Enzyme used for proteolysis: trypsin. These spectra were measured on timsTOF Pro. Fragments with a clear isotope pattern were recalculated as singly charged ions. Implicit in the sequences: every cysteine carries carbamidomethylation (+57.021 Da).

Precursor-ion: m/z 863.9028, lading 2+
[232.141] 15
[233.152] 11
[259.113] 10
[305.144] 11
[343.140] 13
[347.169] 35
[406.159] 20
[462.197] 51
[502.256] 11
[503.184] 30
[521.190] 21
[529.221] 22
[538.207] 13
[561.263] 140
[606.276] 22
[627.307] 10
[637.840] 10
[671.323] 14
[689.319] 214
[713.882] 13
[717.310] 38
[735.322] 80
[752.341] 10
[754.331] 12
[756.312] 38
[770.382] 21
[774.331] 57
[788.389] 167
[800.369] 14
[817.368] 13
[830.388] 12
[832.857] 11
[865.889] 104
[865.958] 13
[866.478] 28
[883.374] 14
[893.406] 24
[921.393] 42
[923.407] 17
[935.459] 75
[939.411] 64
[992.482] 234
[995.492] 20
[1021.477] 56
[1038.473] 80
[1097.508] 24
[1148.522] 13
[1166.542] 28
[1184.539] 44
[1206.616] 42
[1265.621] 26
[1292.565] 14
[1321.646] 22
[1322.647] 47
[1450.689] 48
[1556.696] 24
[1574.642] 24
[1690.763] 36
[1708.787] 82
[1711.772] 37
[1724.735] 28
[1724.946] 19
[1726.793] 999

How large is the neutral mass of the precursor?
A neutral mass of 1725.791 Da follows from (m/z − 1.00728) × 2.

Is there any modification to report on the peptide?
Yes, the peptide bears hydroxyisobutyrylation on K5.

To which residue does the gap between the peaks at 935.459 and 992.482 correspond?
The gap equals 57.023 and corresponds to glycine (G), which has a residue mass of 57.021.

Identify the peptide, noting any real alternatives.
EFEDK(hib)GFVQVDDGR (0.90)

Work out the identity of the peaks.
y2: 232.141
y3: 347.169
b3: 406.159
y4: 462.197
b4-H2O: 503.184
b4: 521.190
y5: 561.263
int(FEDK(hib)): 606.276
y6-H2O: 671.323
y6: 689.319
b5-H2O: 717.310
b5: 735.322
y7-H2O: 770.382
b6-H2O: 774.331
y7: 788.389
b7-H2O: 921.393
y8: 935.459
b7: 939.411
y9: 992.482
b8: 1038.473
b9-H2O: 1148.522
b9: 1166.542
y10: 1206.616
b10: 1265.621
y11: 1321.646
y12: 1450.689
p: 1726.793

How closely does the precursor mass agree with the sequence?
Expected m/z 863.8996; deviation +3.7 ppm.

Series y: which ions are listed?
y2, y3, y4, y5, y6, y7, y8, y9, y10, y11 and y12.

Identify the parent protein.
Arginine--tRNA ligase, cytoplasmic (Rars1, Q9D0I9), residues 348 to 361.